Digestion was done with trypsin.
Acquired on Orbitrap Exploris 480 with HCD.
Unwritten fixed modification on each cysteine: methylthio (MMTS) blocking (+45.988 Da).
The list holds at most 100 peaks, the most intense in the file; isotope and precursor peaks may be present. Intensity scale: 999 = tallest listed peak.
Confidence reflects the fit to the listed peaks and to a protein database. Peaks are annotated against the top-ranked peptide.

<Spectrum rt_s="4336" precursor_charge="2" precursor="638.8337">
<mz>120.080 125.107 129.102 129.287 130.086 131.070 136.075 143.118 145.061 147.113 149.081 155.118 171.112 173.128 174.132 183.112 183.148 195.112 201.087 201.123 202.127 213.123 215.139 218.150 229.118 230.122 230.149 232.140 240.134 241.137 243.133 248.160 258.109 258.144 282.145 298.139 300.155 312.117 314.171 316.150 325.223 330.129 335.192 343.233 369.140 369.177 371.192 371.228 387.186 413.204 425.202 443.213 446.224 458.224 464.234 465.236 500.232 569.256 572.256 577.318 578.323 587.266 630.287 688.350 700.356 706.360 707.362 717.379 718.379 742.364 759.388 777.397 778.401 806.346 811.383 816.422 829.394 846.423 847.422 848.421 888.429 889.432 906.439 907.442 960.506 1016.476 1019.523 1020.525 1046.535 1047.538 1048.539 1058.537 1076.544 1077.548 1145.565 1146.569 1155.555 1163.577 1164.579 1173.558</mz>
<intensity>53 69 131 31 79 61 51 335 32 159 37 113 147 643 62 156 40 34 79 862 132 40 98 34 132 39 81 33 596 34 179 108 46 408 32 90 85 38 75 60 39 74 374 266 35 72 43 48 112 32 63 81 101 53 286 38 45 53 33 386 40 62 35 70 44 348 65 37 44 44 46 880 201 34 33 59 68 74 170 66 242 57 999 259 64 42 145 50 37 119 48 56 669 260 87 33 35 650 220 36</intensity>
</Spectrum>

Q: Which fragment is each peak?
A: 147.113 [y1] | 248.160 [y2] | 335.192 [y3] | 464.234 [y4] | 577.318 [y5] | 706.360 [y6] | 777.397 [y7] | 906.439 [y8] | 1019.523 [y9] | 1076.544 [y10] | 1163.577 [y11] | 201.123 [b2] | 258.144 [b3] | 371.228 [b4] | 700.356 [b7] | 129.102 [y1-H2O] | 130.086 [y1-NH3] | 446.224 [y4-H2O] | 688.350 [y6-H2O] | 759.388 [y7-H2O] | 888.429 [y8-H2O] | 1058.537 [y10-H2O] | 1145.565 [y11-H2O] | 183.112 [b2-H2O] | 240.134 [b3-H2O] | 173.128 [a2] | 230.149 [a3] | 343.233 [a4] | 143.118 [internal GL-CO] | 145.061 [internal SG] | 171.112 [internal GL] | 201.087 [internal EA] | 215.139 [internal LE-CO] | 243.133 [internal LE] | 282.145 [internal GLE-H2O] | 300.155 [internal GLE] | 312.117 [internal EAE-H2O] | 314.171 [internal LEA] | 330.129 [internal EAE] | 371.192 [internal GLEA] | 387.186 [internal SGLE] | 443.213 [internal LEAE] | 174.132 [a2 isotope] | 202.127 [b2 isotope] | 241.137 [b3-H2O isotope] | 465.236 [y4 isotope] | 578.323 [y5 isotope] | 707.362 [y6 isotope] | 778.401 [y7 isotope] | 889.432 [y8-H2O isotope] | 907.442 [y8 isotope] | 1020.525 [y9 isotope] | 1077.548 [y10 isotope] | 1146.569 [y11-H2O isotope] | 1164.579 [y11 isotope]

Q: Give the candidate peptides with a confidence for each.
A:
- LSGLEAELESTK (prob. 99%)
Likely co-fragmented peptide: DLSIEEQELAK/2 at m/z 637.83, with 218.150 [y2] | 229.118 [b2] | 316.150 [b3] | 717.379 [y6] | 846.423 [y7] | 1046.535 [y9]